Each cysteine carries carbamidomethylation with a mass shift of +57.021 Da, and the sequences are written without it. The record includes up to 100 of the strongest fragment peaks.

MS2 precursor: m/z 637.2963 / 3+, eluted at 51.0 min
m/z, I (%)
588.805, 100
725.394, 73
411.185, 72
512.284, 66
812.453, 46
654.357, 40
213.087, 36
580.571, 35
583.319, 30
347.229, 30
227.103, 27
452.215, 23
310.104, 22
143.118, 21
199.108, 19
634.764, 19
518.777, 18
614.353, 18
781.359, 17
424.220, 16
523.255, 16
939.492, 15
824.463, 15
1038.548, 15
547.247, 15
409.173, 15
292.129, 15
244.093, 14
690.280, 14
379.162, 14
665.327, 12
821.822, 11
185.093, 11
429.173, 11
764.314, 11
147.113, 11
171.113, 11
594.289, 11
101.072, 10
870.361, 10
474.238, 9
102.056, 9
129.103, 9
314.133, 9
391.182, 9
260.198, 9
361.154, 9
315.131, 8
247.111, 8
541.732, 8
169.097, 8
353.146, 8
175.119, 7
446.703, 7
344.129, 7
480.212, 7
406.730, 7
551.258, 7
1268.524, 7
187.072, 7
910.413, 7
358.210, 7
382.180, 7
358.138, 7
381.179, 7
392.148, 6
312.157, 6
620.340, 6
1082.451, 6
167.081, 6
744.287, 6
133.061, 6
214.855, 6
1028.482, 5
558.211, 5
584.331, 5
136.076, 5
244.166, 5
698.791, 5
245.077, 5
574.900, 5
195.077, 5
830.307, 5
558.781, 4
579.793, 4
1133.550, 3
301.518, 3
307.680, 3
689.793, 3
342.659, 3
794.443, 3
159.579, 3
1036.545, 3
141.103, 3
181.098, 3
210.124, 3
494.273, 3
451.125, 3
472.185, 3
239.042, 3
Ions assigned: y8 at 812.453; y6 at 614.353; y10 at 1038.548; b2 at 244.093; b4 at 429.173; y1 at 147.113; imm Q at 101.072; imm E at 102.056; y1-H2O at 129.103; y8++ at 406.730; b3 at 358.138; b7 at 744.287; b5 at 558.211; y2 at 244.166; y6++ at 307.680; y8-H2O at 794.443
Peptide call: DQNAEGEQPEPTPATTPK - 0.90
Modified residues: none
Formula: C79H124N22O33
Matched intensity: 14%
Taxon: Gallus gallus
Order not fixed by the main ion series: D1-Q2, G6-E7, P9-E10, P11-T12, P13-T16

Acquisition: Sample conditions: organism: Gallus gallus; fraction: high-pH fraction 7. Proteins were cut into peptides with trypsin. Fragmentation by HCD; spectra measured on Q Exactive.